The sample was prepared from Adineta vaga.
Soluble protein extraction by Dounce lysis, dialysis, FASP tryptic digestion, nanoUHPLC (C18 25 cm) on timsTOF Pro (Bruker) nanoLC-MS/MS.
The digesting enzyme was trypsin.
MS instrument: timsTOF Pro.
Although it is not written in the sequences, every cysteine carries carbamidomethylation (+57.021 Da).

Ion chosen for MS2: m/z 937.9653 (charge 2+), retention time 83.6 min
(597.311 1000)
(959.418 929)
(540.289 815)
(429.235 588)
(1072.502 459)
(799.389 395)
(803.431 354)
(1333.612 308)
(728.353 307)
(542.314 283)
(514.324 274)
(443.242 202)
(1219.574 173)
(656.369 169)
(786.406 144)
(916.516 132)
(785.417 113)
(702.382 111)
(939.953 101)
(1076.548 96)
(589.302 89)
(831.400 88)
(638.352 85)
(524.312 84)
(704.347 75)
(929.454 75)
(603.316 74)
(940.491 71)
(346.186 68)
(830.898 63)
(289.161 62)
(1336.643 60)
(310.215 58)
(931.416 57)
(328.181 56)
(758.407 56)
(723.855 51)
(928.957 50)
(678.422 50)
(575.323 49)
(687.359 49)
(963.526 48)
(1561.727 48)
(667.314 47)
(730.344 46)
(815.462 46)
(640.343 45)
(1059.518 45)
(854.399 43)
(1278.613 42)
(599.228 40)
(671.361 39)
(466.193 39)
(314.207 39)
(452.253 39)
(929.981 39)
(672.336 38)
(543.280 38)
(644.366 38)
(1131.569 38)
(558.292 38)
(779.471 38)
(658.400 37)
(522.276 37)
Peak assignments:
  289.161 y(3)
  346.186 y(4)
  443.242 y(5)
  540.289 y(6)
  597.311 y(7)
  728.353 y(8)
  799.389 y(9)
  959.418 y(10)
  1072.502 y(11)
  1219.574 y(12)
  1333.612 y(13)
  667.314 y(13)^2
  723.855 y(14)^2
  1561.727 y(15)
  830.898 y(16)^2
  314.207 b(3)
  429.235 b(4)
  542.314 b(5)
  656.369 b(6)
  803.431 b(7)
  916.516 b(8)
  1076.548 b(9)
  1278.613 b(11)
  524.312 b(5)-18
  638.352 b(6)-18
  785.417 b(7)-18
  786.406 b(7)-17
  1059.518 b(9)-17
  514.324 a(5)
  928.957 parent-18^2
  929.454 parent-17^2
  831.400 y(16)^2 M+1
Putative peptide: TLVDINFICAMGPPGGGR
ID confidence: 99%
Calculated monoisotopic mass: 1873.9179 Da | Error: -1.0 ppm | Explained intensity: 82% | Bond coverage: 14 of 17 | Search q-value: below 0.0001